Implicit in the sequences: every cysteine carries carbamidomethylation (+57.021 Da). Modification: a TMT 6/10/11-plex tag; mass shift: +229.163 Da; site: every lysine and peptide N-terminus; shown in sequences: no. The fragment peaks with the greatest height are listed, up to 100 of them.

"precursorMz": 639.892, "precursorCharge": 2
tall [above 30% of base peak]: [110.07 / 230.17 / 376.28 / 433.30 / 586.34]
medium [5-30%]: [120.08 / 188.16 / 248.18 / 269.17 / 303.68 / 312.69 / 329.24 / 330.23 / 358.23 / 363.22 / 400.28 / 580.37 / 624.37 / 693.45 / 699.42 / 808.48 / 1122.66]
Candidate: QLDIFGK
Confidence: 99%
Alternative assignments: none
Modifications: only the fixed ones
Bond coverage: 6 of 6
Source protein: Organic solute transporter subunit alpha (slc51a, Q66I08)
Species: Danio rerio
Residues the ladder does not order: none
Identified fragments:
230.17  cleaved tag
586.34  b3
376.28  y1
433.30  y2
358.23  b1
120.08  imm. F
693.45  y4
699.42  b4
330.23  a1
580.37  y3
808.48  y5

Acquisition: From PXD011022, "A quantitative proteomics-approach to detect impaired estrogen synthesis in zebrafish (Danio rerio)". The sample was taken from Danio rerio. The sample: material: liver; time: 21 days exposure. The sample was digested using trypsin. Instrument = Q Exactive.